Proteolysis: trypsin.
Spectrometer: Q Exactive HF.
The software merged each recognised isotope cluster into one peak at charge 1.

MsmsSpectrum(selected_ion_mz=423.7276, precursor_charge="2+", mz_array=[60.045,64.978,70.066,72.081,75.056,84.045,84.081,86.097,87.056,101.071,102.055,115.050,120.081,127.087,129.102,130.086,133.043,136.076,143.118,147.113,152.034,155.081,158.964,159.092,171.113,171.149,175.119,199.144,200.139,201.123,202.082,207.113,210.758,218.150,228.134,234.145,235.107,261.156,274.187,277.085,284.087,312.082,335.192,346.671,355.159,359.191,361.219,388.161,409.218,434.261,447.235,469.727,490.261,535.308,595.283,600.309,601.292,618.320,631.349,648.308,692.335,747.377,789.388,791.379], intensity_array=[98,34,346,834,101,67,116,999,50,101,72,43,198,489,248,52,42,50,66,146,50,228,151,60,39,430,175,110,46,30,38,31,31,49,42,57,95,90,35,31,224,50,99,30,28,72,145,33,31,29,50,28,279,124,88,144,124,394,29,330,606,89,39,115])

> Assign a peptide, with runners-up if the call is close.
* VVSNWNK | 90%

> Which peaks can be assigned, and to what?
72.081 is immonium V | 171.149 is a2 | 648.308 is y5 | 129.102 is y1-H2O | 147.113 is y1 | 84.081 is immonium K-NH3 | 199.144 is b2 | 60.045 is immonium S | 261.156 is y2 | 747.377 is y6 | 159.092 is immonium W | 130.086 is y1-NH3 | 447.235 is y3 | 87.056 is immonium N | 388.161 is internal SNW

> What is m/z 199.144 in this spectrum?
At m/z 199.144 the ion is b2, which denotes the first 2 residues (VV), charge 1+.

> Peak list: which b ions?
b2.

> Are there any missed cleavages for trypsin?
No.

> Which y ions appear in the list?
y1, y2, y3, y5 and y6.